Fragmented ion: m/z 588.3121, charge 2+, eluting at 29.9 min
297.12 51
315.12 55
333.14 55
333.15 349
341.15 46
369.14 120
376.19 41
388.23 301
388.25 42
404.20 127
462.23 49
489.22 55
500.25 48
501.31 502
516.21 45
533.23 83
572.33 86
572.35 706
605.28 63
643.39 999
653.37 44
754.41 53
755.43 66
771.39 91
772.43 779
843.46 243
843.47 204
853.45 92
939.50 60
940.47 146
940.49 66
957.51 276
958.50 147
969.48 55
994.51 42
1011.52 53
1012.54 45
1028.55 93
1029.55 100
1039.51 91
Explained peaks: 388.23: y4, 501.31: y5 +L, 572.35: y6 +A, 643.39: y7 +A, 772.43: y8 +E, 843.47: y9 +A, 957.51: y10 +N, 1028.55: y11 +A, 333.15: b3 +FAN, 533.23: b5 +AE, 754.41: y8-H2O, 939.50: y10-H2O, 940.49: y10-NH3, 1011.52: y11-NH3, 516.21: b5-NH3, 1029.55: y11+i
Leading candidate: FANAEAALAAAR, probability 99%
PTMs: none
Theoretical neutral mass: 1174.6095 Da
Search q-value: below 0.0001
Protein: Chromosome partition protein Smc (smc, B8GZ28)
Neutral mass: 1174.610 Da
Residues whose order the peaks leave open: A9-R12

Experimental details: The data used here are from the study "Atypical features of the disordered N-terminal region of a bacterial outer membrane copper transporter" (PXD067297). Species: Caulobacter vibrioides NA1000. Experimental condition: strain: NA1000; medium: PYE. Digested with trypsin. Measured on timsTOF Pro.